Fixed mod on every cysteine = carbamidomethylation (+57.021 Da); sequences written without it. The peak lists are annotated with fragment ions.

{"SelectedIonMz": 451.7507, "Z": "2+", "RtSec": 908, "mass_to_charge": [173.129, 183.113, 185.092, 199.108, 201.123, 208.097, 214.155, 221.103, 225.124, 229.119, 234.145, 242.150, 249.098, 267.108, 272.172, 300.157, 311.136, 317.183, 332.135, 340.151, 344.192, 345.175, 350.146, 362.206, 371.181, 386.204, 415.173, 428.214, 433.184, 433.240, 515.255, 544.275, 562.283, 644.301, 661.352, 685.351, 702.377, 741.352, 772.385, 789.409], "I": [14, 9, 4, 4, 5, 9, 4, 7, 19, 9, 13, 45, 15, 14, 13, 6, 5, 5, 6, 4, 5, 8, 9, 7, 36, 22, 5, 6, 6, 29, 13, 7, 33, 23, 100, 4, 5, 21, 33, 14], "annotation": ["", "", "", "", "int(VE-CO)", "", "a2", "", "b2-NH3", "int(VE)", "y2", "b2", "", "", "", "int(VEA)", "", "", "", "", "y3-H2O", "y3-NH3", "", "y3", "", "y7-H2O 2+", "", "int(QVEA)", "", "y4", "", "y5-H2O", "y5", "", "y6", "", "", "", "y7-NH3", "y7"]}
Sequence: LQVEAQSK
Reliability: 0.99
Elemental formula: C38H67N11O14 | Calculated mass: 901.4869 Da | Bonds covered: 6 of 7 | Taxon: Aquifex aeolicus

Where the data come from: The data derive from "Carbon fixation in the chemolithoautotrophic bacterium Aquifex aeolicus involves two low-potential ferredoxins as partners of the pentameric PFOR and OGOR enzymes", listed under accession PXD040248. Species: Aquifex aeolicus. Digestion enzyme: trypsin. MS instrument: Q Exactive | fragmentation: HCD.